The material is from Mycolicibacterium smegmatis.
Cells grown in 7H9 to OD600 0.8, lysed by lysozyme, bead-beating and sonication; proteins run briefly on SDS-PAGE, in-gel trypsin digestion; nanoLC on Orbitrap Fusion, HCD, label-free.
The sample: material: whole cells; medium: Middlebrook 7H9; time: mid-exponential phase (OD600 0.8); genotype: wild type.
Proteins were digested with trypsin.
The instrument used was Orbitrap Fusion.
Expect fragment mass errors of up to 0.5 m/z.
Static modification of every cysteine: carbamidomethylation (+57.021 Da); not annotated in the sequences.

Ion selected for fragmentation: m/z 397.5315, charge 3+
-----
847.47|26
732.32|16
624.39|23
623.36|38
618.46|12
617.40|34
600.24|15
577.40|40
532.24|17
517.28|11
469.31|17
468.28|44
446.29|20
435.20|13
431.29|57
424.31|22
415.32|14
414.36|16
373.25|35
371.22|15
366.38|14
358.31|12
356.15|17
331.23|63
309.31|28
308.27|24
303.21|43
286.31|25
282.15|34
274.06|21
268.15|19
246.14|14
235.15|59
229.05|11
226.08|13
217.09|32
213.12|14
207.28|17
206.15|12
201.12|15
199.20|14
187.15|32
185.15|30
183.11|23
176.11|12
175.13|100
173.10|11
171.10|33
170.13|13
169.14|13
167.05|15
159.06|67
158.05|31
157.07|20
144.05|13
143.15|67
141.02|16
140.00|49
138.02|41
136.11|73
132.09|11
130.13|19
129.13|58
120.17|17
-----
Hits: {"ETLDDWKQR": "almost certain, 99%"}
Modifications: none; Bonds covered: 6 of 8; Source protein: Glycine cleavage T protein (Aminomethyl transferase) (MSMEI_5642, I7G8V2); Residues: 184-192; Protein's organism: Mycolicibacterium smegmatis; Measured neutral mass: 1189.573 Da; Order taken from the database: E1-L3
Annotated peaks:
| m/z | ion |
|---|---|
| 159.06 | Imm-W |
| 175.13 | y1 |
| 213.12 | b2-H2O |
| 303.21 | y2 |
| 309.31 | y4^2 |
| 424.31 | y6^2 |
| 431.29 | y3 |
| 617.40 | y4 |
| 618.46 | y4 M+1 |
| 732.32 | y5 |
| 847.47 | y6 |